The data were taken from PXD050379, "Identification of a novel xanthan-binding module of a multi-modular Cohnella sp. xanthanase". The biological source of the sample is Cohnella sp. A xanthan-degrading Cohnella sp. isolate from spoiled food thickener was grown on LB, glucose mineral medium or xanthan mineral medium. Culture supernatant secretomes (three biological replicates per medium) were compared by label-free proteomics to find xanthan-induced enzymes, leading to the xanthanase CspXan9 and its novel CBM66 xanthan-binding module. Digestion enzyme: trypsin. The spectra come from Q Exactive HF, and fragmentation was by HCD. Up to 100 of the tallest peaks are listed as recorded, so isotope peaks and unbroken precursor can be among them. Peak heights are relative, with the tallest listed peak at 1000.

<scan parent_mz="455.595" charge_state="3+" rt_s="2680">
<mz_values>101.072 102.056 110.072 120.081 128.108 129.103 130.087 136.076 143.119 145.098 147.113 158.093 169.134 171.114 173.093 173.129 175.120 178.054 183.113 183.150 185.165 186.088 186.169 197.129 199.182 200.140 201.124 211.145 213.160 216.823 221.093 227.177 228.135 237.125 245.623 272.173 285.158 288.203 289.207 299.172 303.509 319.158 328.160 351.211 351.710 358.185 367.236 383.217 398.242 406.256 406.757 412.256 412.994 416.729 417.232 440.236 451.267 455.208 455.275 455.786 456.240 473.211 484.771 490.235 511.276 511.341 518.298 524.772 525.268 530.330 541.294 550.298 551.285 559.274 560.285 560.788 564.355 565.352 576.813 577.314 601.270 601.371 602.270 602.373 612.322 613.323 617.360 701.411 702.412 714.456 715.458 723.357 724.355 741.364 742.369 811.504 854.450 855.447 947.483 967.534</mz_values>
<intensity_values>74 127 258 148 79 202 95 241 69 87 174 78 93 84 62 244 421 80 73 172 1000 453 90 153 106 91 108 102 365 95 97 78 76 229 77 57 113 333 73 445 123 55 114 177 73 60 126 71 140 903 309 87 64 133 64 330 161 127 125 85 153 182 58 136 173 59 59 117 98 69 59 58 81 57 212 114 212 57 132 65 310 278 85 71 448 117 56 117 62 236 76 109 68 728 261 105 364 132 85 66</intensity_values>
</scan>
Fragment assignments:
175.120  y1 +R
383.217  y3 +AH
440.236  y4 +G
511.276  y5 +A
612.322  y6 +T
741.364  y7 +E
854.450  y8 +I
967.534  y9 +L
541.294  y10^2+ +N
576.813  y11^2+ +A
213.160  b2 +LV
398.242  b4 +AN
158.093  y1-NH3
723.357  y7-H2O
185.165  a2
285.158  internal-VAN
299.172  internal-ANL
412.256  internal-ANLI
102.056  imm E
110.072  imm H
186.169  a2 13C
577.314  y11^2+ 13C
613.323  y6 13C
724.355  y7-H2O 13C
742.369  y7 13C
855.447  y8 13C
Sequences that fit: {"LVANLIETAGAHR": "confident, 99%"}
Backbone bonds with an ion: 10 of 12; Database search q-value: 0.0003; Protein match: Ribose-phosphate pyrophosphokinase (prs, A0ABT6TRF6); Measured neutral mass: 1363.763 Da; Residues the ladder does not order: L1-V2, A11-H12
Probable co-eluting peptide: SRNDQVATDMHLYLR (4+, m/z 455.48): y2 288.203, b3 358.185, y3 451.267, b4 473.211, y4 564.355, b5 601.270, y5 701.411, y7 947.483